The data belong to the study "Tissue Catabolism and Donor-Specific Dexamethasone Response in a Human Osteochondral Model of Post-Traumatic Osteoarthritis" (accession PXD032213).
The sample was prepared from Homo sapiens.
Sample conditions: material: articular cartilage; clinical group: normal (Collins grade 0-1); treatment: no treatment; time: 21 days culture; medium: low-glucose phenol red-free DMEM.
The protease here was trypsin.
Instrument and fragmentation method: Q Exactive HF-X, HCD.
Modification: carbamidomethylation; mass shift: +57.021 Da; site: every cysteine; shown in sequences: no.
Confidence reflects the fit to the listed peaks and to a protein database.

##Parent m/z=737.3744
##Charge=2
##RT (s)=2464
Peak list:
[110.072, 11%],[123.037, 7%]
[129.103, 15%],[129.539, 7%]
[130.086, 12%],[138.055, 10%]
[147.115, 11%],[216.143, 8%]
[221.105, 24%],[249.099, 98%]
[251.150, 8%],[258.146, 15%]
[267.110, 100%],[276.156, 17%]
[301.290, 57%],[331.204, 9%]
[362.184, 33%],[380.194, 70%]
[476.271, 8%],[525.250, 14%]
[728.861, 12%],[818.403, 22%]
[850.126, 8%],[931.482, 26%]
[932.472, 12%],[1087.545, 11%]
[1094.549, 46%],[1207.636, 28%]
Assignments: Imm-H (110.072), y1-18 (129.103), y1-17 (130.086), y1 (147.115), b2-18 (249.099), int HL (251.150), y2-18 (258.146), b2 (267.110), y2 (276.156), b3-18 (362.184), b3 (380.194), y4 (476.271), b4-18 (525.250), p-17^2 (728.861), y7 (818.403), y8 (931.482), y9 (1094.549), y10 (1207.636)
First choice: EHLYLNNNSIEK 99%
Elemental formula: C64H100N18O22
Backbone bonds with an ion: 7 of 11
Protein match: Prolargin (PRELP, P51888)
Location: 314-325
Precursor neutral mass: 1472.734 Da
Termini: one end was not made by the enzyme